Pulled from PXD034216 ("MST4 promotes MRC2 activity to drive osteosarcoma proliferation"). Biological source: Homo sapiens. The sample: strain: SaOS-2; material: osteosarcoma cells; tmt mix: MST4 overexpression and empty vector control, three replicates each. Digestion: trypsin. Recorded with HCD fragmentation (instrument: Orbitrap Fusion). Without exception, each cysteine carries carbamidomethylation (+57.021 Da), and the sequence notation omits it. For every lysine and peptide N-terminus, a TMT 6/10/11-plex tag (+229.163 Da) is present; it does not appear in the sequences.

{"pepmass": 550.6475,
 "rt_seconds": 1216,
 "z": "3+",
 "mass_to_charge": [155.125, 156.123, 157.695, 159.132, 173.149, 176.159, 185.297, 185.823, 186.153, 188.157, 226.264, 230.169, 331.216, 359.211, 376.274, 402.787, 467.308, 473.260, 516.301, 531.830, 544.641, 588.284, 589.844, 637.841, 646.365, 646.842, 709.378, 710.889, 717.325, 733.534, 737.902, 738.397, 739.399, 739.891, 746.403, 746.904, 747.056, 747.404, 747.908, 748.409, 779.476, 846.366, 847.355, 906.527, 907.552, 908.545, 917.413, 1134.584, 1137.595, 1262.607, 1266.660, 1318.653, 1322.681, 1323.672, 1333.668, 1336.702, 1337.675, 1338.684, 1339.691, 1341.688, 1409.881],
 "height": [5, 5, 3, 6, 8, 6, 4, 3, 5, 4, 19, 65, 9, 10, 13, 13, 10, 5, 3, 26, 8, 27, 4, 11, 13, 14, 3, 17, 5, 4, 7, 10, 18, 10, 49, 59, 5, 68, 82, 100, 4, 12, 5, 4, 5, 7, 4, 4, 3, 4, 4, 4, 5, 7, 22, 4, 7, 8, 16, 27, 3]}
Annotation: 376.274 -> y1 +K; 733.534 -> y2 +K; 402.787 -> y3^2 +A; 467.308 -> y4^2 +E; 531.830 -> y5^2 +E; 646.365 -> y7^2 +ND; 359.211 -> b1 +E; 473.260 -> b2 +N; 588.284 -> b3 +D; 717.325 -> b4 +E; 846.366 -> b5 +E; 917.413 -> b6 +A; 637.841 -> b7^2 +K; 331.216 -> a1; 544.641 -> parent-H2O^3; 230.169 -> intact tag
Ranking:
#1 ENDEEAKK | near certain
Mods: only the fixed ones | Elemental formula: C62[13C]12H123N14[15N]3O24 | Monoisotopic mass: 1648.9241 Da | Precursor mass error: -2.0 ppm | Matched intensity: 26% | Cleavages seen: 7 of 7 | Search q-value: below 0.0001 | Protein's organism: Homo sapiens | Measured neutral mass: 1648.921 Da